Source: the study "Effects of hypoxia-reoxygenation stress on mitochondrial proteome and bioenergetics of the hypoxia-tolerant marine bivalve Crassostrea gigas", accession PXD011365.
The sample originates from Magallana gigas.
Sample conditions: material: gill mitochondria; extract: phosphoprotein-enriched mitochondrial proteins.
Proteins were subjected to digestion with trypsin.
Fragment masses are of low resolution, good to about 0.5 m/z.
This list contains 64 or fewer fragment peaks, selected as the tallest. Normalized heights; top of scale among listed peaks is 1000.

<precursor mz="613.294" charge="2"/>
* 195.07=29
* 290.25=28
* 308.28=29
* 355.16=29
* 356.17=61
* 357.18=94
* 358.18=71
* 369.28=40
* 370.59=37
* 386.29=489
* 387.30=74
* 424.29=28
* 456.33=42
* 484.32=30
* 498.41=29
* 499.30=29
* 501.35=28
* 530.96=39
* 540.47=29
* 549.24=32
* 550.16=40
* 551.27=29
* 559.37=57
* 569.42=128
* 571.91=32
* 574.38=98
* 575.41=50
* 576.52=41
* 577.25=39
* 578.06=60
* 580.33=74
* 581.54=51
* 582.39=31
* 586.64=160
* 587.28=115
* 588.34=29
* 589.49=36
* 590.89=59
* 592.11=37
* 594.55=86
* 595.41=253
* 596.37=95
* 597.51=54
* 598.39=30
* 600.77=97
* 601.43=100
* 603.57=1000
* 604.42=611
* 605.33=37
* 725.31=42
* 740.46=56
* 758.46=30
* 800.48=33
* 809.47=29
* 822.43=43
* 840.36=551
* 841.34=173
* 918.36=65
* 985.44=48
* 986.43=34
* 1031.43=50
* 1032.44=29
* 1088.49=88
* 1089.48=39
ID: HGLC[Carbamidomethyl]TGVDPNR
P(correct): 90%
Modifications: carbamidomethylation on C4 | Formula: C49H80N18O17S | Explained intensity: 33% | Bonds covered: 7 of 10
Assigned peaks: 386.29 y3 | 501.35 y4 | 758.46 y7 | 918.36 y8 | 1031.43 y9 | 1088.49 y10 | 195.07 b2 | 308.28 b3 | 569.42 b5 | 725.31 b7 | 840.36 b8 | 369.28 y3-NH3 | 484.32 y4-NH3 | 740.46 y7-H2O | 290.25 b3-H2O | 822.43 b8-H2O | 387.30 y3 isotope | 841.34 b8 isotope | 1032.44 y9 isotope | 1089.48 y10 isotope